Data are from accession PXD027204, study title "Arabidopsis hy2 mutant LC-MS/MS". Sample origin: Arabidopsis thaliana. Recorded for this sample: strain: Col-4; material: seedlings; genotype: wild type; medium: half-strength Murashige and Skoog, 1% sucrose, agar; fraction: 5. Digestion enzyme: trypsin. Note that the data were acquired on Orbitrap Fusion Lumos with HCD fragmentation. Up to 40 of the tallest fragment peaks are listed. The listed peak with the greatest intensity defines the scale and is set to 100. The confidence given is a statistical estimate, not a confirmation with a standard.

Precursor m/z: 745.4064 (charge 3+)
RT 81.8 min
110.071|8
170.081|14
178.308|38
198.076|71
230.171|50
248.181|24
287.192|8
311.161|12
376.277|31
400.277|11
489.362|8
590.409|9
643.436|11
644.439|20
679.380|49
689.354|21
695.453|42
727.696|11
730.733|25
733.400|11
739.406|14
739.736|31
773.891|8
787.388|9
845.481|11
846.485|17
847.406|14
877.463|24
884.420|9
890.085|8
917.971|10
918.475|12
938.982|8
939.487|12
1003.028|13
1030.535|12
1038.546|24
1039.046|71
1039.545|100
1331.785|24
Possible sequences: none found